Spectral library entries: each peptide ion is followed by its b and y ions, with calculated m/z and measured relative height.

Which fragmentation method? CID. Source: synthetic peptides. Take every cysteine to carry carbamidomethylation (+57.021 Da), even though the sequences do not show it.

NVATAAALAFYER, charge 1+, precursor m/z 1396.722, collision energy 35
(457.24,2.52) b5,
(467.22,26.68) y3,
(528.28,17.05) b6,
(599.31,50.83) b7,
(614.29,38.26) y4,
(685.33,65.14) y5,
(712.40,50.05) b8,
(783.44,75.59) b9,
(798.41,49.41) y6,
(869.45,59.08) y7,
(930.50,56.79) b10,
(940.49,58.30) y8,
(1011.53,100.00) y9,
(1093.57,29.39) b11,
(1112.57,64.11) y10,
(1183.61,70.56) y11,
(1222.61,25.85) b12,
(1282.68,46.26) y12

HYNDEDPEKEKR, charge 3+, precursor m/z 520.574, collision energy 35
(175.12,5.15) y1,
(265.60,0.15) b4 2+,
(280.68,1.73) y4 2+,
(301.13,8.02) b2,
(303.21,13.32) y2,
(345.20,0.29) y5 2+,
(393.73,100.00) y6 2+,
(415.17,0.69) b3,
(432.26,3.42) y3,
(436.16,0.35) b7 2+,
(451.24,13.09) y7 2+,
(500.69,1.30) b8 2+,
(515.76,0.74) y8 2+,
(530.20,8.55) b4,
(560.35,6.07) y4,
(564.73,0.25) b9 2+,
(629.25,10.45) b10 2+,
(630.30,15.22) y10 2+,
(659.24,8.02) b5,
(689.39,2.05) y5,
(693.30,6.46) b11 2+,
(711.83,17.38) y11 2+,
(774.27,42.99) b6,
(786.45,4.64) y6,
(871.32,0.05) b7,
(901.47,0.18) y7,
(1000.36,1.73) b8,
(1030.52,0.18) y8,
(1128.46,0.59) b9,
(1257.50,0.14) b10

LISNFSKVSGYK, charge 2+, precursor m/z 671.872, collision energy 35
(227.18,5.61) b2,
(310.18,0.85) y2,
(314.21,2.41) b3,
(341.20,0.86) y6 2+,
(367.20,3.73) y3,
(428.25,0.81) b4,
(445.26,1.90) b8 2+,
(454.23,12.93) y4,
(458.25,3.52) y8 2+,
(488.78,0.25) b9 2+,
(515.27,8.12) y9 2+,
(517.29,0.56) b10 2+,
(553.30,9.09) y5,
(558.79,100.00) y10 2+,
(575.32,7.67) b5,
(615.33,22.88) y11 2+,
(681.39,5.36) y6,
(768.43,28.17) y7,
(790.45,1.69) b7,
(889.51,8.15) b8,
(915.49,20.67) y8,
(976.55,2.94) b9,
(1029.54,11.28) y9,
(1033.57,2.60) b10,
(1116.57,57.13) y10,
(1196.63,7.60) b11,
(1229.65,0.80) y11

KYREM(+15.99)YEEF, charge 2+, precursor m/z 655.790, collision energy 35
(292.17,1.88) b2,
(295.13,3.29) y2,
(424.17,1.46) y3,
(444.21,2.95) b6 2+,
(448.27,8.50) b3,
(508.73,45.29) b7 2+,
(510.21,6.45) y7 2+,
(573.25,100.00) b8 2+,
(577.31,12.40) b4,
(724.34,11.01) b5,
(734.27,2.78) y5,
(863.31,0.81) y6,
(887.41,6.61) b6,
(1016.45,17.40) b7,
(1019.41,7.55) y7,
(1145.49,4.89) b8,
(1182.48,14.56) y8

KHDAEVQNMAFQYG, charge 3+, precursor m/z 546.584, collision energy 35
(191.10,0.10) b3 2+,
(239.10,10.05) y2,
(266.16,0.09) b2,
(291.14,0.10) b5 2+,
(367.16,0.81) y3,
(381.19,0.73) b3,
(452.23,1.80) b4,
(461.72,1.05) b8 2+,
(514.23,0.93) y4,
(527.24,1.82) b9 2+,
(562.76,2.30) b10 2+,
(581.27,0.27) b5,
(585.27,0.46) y5,
(636.30,6.92) b11 2+,
(680.34,0.26) b6,
(700.32,100.00) b12 2+,
(716.31,0.86) y6,
(755.33,0.60) y13 2+,
(781.86,6.11) b13 2+,
(808.39,0.23) b7,
(830.35,0.65) y7,
(922.44,4.02) b8,
(958.41,0.06) y8,
(1053.48,0.02) b9,
(1057.48,0.08) y9,
(1124.52,0.03) b10,
(1271.58,0.03) b11

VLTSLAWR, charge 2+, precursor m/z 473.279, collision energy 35
(175.12,13.07) y1,
(213.16,28.30) b2,
(273.16,0.40) y4 2+,
(314.21,8.74) b3,
(361.20,13.07) y2,
(367.20,7.22) y6 2+,
(401.24,7.39) b4,
(423.75,1.51) y7 2+,
(432.24,32.84) y3,
(514.32,16.50) b5,
(545.32,9.42) y4,
(585.36,7.77) b6,
(632.35,18.15) y5,
(733.40,100.00) y6,
(771.44,3.02) b7,
(846.48,2.31) y7

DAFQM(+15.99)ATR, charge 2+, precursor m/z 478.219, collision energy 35
(175.12,7.46) y1,
(187.07,5.22) b2,
(276.17,16.24) y2,
(311.65,5.28) y5 2+,
(334.14,10.42) b3,
(347.20,11.88) y3,
(385.19,100.00) y6 2+,
(420.71,7.79) y7 2+,
(462.20,5.33) b4,
(494.24,22.62) y4,
(609.23,5.84) b5,
(622.30,35.42) y5,
(680.27,11.19) b6,
(769.37,14.54) y6,
(781.32,6.12) b7,
(840.40,0.31) y7

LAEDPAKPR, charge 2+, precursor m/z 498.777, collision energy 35
(175.12,3.65) y1,
(185.13,14.72) b2,
(236.16,0.48) y4 2+,
(272.17,26.46) y2,
(284.68,27.54) y5 2+,
(314.17,4.47) b3,
(342.20,20.36) y6 2+,
(363.20,4.49) b7 2+,
(400.27,5.57) y3,
(406.72,30.52) y7 2+,
(411.72,2.73) b8 2+,
(429.20,33.91) b4,
(442.24,37.99) y8 2+,
(471.30,11.03) y4,
(526.25,2.61) b5,
(568.36,100.00) y5,
(597.29,8.00) b6,
(683.38,19.90) y6,
(725.38,11.11) b7,
(812.43,17.48) y7,
(822.44,0.92) b8,
(883.46,2.73) y8

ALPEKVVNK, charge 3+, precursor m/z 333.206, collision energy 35
(131.08,0.06) y2 2+,
(147.11,0.60) y1,
(180.62,0.09) y3 2+,
(185.13,95.85) b2,
(230.15,0.96) y4 2+,
(261.16,0.57) y2,
(270.16,0.25) b5 2+,
(282.18,0.26) b3,
(294.20,0.41) y5 2+,
(319.70,1.05) b6 2+,
(358.72,0.59) y6 2+,
(360.22,1.21) y3,
(369.23,0.26) b7 2+,
(407.25,100.00) y7 2+,
(411.22,0.32) b4,
(426.25,0.48) b8 2+,
(459.29,0.73) y4,
(463.79,1.72) y8 2+,
(539.32,0.23) b5,
(587.39,1.13) y5,
(638.39,0.06) b6,
(716.43,0.07) y6,
(737.46,0.01) b7

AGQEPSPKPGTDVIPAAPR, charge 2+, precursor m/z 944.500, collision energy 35
(272.17,0.70) y2,
(343.21,0.43) y3,
(386.17,1.95) b4,
(470.27,2.16) y9 2+,
(475.24,0.35) b10 2+,
(483.22,3.11) b5,
(511.30,39.16) y5,
(570.25,6.37) b6,
(583.28,1.98) b12 2+,
(611.35,3.88) y12 2+,
(624.38,5.69) y6,
(659.88,10.77) y13 2+,
(667.30,5.58) b7,
(689.35,1.88) b14 2+,
(703.39,7.94) y14 2+,
(723.45,37.62) y7,
(751.92,32.23) y15 2+,
(773.40,2.81) b16 2+,
(795.40,10.40) b8,
(816.44,14.59) y16 2+,
(838.48,7.23) y8,
(857.44,6.41) b18 2+,
(880.47,14.23) y17 2+,
(892.45,2.91) b9,
(908.98,5.64) y18 2+,
(939.53,0.68) y9,
(996.55,5.29) y10,
(1050.52,0.47) b11,
(1093.60,100.00) y11,
(1165.55,19.03) b12,
(1221.69,4.28) y12,
(1264.62,2.97) b13,
(1318.75,24.39) y13,
(1377.70,21.20) b14,
(1405.78,8.70) y14,
(1502.83,18.57) y15,
(1545.79,2.26) b16,
(1616.83,3.01) b17,
(1713.88,0.43) b18,
(1759.93,0.71) y17

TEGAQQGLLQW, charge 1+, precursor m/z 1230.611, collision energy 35
(359.16,0.18) b4,
(446.24,0.50) y3,
(487.21,3.59) b5,
(559.32,1.01) y4,
(615.27,7.12) b6,
(616.35,2.55) y5,
(672.29,2.10) b7,
(744.40,11.01) y6,
(785.38,22.99) b8,
(872.46,10.14) y7,
(898.46,45.31) b9,
(943.50,1.86) y8,
(1000.52,8.76) y9,
(1026.52,100.00) b10,
(1129.56,1.39) y10

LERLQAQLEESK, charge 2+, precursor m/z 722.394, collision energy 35
(234.14,23.39) y2,
(243.13,3.99) b2,
(356.21,0.49) b6 2+,
(363.19,12.50) y3,
(367.19,0.25) y6 2+,
(399.24,10.55) b3,
(402.71,0.74) y7 2+,
(420.24,2.79) b7 2+,
(476.78,3.06) b8 2+,
(492.23,18.05) y4,
(512.32,3.79) b4,
(523.28,0.24) y9 2+,
(541.30,2.07) b9 2+,
(601.33,42.50) y10 2+,
(605.31,22.47) y5,
(640.38,35.40) b5,
(649.34,3.55) b11 2+,
(665.85,1.46) y11 2+,
(711.41,17.93) b6,
(733.37,4.12) y6,
(804.41,21.40) y7,
(839.47,44.24) b7,
(932.47,6.05) y8,
(952.56,42.87) b8,
(1045.55,12.92) y9,
(1081.60,72.75) b9,
(1201.65,1.49) y10,
(1210.64,100.00) b10,
(1297.67,23.65) b11,
(1330.70,0.06) y11

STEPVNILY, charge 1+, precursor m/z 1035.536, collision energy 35
(295.17,0.39) y2,
(318.13,0.30) b3,
(408.25,0.38) y3,
(415.18,0.53) b4,
(514.25,3.36) b5,
(522.29,2.82) y4,
(621.36,0.92) y5,
(628.29,8.10) b6,
(718.41,73.63) y6,
(741.38,100.00) b7,
(847.46,9.35) y7,
(854.46,71.34) b8

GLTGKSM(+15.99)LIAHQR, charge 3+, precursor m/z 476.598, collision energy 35
(152.09,0.23) y2 2+,
(171.11,4.78) b2,
(175.12,2.79) y1,
(220.62,5.64) y3 2+,
(229.14,0.91) b5 2+,
(256.14,5.63) y4 2+,
(272.16,4.26) b3,
(303.18,7.01) y2,
(312.68,4.02) y5 2+,
(329.18,1.15) b4,
(346.18,2.69) b7 2+,
(369.22,4.91) y6 2+,
(402.72,4.34) b8 2+,
(440.24,25.27) y3,
(442.74,2.80) y7 2+,
(457.28,9.30) b5,
(459.26,14.70) b9 2+,
(486.26,4.64) y8 2+,
(494.78,2.15) b10 2+,
(511.27,50.93) y4,
(544.31,1.31) b6,
(550.31,4.23) y9 2+,
(563.31,4.84) b11 2+,
(578.82,24.99) y10 2+,
(624.36,11.45) y5,
(627.34,3.63) b12 2+,
(629.34,100.00) y11 2+,
(685.88,0.55) y12 2+,
(691.34,16.61) b7,
(737.44,3.30) y6,
(804.43,11.90) b8,
(884.48,0.31) y7,
(917.51,0.79) b9,
(971.51,0.57) y8,
(988.55,1.19) b10,
(1125.61,0.06) b11